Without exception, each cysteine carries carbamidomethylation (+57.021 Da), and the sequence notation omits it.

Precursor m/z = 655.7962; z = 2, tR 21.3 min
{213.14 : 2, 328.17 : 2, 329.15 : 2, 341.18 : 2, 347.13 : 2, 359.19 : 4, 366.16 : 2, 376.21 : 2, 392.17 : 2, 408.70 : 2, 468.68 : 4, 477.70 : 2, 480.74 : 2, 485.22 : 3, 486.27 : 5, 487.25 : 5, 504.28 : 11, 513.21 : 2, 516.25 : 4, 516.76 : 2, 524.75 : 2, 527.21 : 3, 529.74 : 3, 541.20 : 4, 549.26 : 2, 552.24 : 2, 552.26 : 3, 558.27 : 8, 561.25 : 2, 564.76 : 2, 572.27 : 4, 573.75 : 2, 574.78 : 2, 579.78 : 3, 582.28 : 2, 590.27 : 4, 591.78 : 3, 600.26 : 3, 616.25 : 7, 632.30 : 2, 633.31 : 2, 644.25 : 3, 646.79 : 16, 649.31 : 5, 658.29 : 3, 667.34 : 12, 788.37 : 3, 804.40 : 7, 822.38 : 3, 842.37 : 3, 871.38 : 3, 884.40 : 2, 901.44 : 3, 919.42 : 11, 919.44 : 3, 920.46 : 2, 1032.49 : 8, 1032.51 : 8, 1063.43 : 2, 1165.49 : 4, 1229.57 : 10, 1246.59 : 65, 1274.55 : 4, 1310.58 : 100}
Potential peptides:
1. MM(ox)LDHYQQTK (60%)
2. M(ox)MLDHYQQTK (35%)
Localization is not certain.
Protein match: Aldehyde dehydrogenase (CCNA_03695, A0A0H3CCV8) | Protein positions: 483-492 | Protein's organism: Caulobacter vibrioides
Peaks accounted for (top candidate):
{213.14 : 2 <unknown>, 328.17 : 2 <b3-64>, 329.15 : 2 <unknown>, 341.18 : 2 <unknown>, 347.13 : 2 <unknown>, 359.19 : 4 <y3-17>, 366.16 : 2 <unknown>, 376.21 : 2 <y3>, 392.17 : 2 <b3>, 408.70 : 2 <unknown>, 468.68 : 4 <unknown>, 477.70 : 2 <unknown>, 480.74 : 2 <unknown>, 485.22 : 3 <unknown>, 486.27 : 5 <y4-18>, 487.25 : 5 <y4-17>, 504.28 : 11 <y4>, 513.21 : 2 <internal-M(ox)LDH>, 516.25 : 4 <unknown>, 516.76 : 2 <y8^2>, 524.75 : 2 <unknown>, 527.21 : 3 <unknown>, 529.74 : 3 <unknown>, 541.20 : 4 <unknown>, 549.26 : 2 <unknown>, 552.24 : 2 <unknown>, 552.26 : 3 <unknown>, 558.27 : 8 <y9-64^2>, 561.25 : 2 <unknown>, 564.76 : 2 <unknown>, 572.27 : 4 <unknown>, 573.75 : 2 <b9-18^2>, 574.78 : 2 <unknown>, 579.78 : 3 <unknown>, 582.28 : 2 <unknown>, 590.27 : 4 <y9^2>, 591.78 : 3 <unknown>, 600.26 : 3 <unknown>, 616.25 : 7 <a5>, 632.30 : 2 <unknown>, 633.31 : 2 <unknown>, 644.25 : 3 <b5>, 646.79 : 16 <prec-18^2>, 649.31 : 5 <unknown>, 658.29 : 3 <unknown>, 667.34 : 12 <y5>, 788.37 : 3 <unknown>, 804.40 : 7 <y6>, 822.38 : 3 <unknown>, 842.37 : 3 <unknown>, 871.38 : 3 <b7-64>, 884.40 : 2 <unknown>, 901.44 : 3 <unknown>, 919.42 : 11 <y7>, 919.44 : 3 <unknown>, 920.46 : 2 <unknown>, 1032.49 : 8 <unknown>, 1032.51 : 8 <y8>, 1063.43 : 2 <b8>, 1165.49 : 4 <unknown>, 1229.57 : 10 <unknown>, 1246.59 : 65 <unknown>, 1274.55 : 4 <unknown>, 1310.58 : 100 <prec>}

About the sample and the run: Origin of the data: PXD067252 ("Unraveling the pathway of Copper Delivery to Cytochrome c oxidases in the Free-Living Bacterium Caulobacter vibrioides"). Organism: Caulobacter vibrioides NA1000. The sample: strain: NA1000; material: whole cells. Protease for the digest: trypsin. These spectra were measured on timsTOF Pro.